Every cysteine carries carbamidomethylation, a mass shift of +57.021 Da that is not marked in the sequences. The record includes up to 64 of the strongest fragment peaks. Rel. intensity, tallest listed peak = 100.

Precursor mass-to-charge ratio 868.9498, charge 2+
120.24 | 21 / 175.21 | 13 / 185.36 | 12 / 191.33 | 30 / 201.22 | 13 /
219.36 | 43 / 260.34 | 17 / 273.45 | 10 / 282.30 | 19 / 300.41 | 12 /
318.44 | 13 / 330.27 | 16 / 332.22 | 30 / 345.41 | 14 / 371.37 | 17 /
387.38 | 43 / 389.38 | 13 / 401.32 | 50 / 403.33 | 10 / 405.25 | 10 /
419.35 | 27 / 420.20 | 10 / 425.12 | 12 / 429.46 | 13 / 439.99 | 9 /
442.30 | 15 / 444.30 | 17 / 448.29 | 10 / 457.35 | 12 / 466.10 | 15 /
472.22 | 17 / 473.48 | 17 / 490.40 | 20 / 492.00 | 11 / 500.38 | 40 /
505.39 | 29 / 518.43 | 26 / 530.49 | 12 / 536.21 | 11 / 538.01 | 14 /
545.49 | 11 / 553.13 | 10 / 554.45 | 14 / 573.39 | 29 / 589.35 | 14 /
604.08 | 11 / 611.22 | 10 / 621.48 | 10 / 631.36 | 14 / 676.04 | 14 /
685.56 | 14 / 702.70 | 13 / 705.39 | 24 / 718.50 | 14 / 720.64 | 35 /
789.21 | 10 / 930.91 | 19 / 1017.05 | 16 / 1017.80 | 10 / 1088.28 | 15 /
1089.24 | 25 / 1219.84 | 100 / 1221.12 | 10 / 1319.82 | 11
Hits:
1. AFLSVMASPQSLCGLR (firm, 99%)
Formula: C75H125N21O22S2; Precursor error: +5.8 ppm; Intensity explained: 48%; Backbone bonds with an ion: 10 of 15; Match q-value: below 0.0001; Protein match: Alpha-2-macroglobulin-P (A2m, Q6GQT1); Protein positions: 589-604; Taxon: Mus musculus; Observed mass: 1735.885 Da; Residues the ladder does not order: A1-F2, M6-A7, P9-Q10, S11-L12, G14-L15
Identified fragments:
1219.84 → y11
401.32 → b4-H2O
219.36 → b2
500.38 → b5-H2O
720.64 → b7
191.33 → a2
332.22 → b3
505.39 → y4
419.35 → b4
518.43 → b5
705.39 → y6
120.24 → F immonium
490.40 → a5
466.10 → y8++
345.41 → y3
631.36 → b6-H2O
201.22 → b2-H2O
175.21 → y1
1017.80 → y9
621.48 → a6
420.20 → b4 isotope

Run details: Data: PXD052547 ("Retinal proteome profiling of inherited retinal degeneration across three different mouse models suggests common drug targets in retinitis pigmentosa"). The sample was prepared from Mus musculus. The sample: material: retina; genotype: RhoP23H/WT heterozygous; health: retinitis pigmentosa model (autosomal dominant). Digestion of the proteins employed trypsin. How were the spectra acquired? On Orbitrap Fusion Lumos, using HCD. Fragment m/z values are accurate only to about 0.5.